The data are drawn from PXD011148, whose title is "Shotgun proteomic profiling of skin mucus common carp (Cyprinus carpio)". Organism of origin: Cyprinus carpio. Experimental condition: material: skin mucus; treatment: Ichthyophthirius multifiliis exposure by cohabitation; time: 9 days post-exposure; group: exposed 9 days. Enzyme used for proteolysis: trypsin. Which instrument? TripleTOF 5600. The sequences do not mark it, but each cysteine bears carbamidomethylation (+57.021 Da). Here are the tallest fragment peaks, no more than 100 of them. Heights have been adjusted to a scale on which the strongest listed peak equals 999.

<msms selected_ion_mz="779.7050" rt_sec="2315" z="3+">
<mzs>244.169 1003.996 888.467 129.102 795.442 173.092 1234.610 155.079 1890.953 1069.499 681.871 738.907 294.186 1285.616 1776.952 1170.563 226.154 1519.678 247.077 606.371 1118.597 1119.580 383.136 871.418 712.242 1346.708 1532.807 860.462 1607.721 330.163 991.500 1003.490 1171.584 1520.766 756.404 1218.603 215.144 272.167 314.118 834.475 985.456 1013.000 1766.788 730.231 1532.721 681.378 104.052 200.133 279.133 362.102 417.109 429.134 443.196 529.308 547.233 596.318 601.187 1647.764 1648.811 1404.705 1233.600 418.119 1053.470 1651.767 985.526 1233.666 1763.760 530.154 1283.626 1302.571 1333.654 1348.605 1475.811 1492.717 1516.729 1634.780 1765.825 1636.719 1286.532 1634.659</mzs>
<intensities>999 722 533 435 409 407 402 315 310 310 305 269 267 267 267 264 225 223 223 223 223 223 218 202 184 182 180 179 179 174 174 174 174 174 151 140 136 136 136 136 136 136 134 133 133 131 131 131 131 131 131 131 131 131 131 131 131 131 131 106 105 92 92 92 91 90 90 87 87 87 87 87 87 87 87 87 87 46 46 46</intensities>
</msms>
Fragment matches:
y2	244.169
y5	606.371
y7	834.475
y12(2+)	681.378
y13(2+)	738.907
y14(2+)	795.442
y16(2+)	888.467
y17	1890.953
y18(2+)	1003.490
y1-18	129.102
y2-18	226.154
b3-18	314.118
b6-18	601.187
b7-18	730.231
a2	173.092
MDD internal	362.102
imm(M)	104.052
Suggested sequence: EAMDDGEIDGNRVTLDYAKPK
Probability: 90%
Other possibilities: none
Share of listed intensity explained: 32%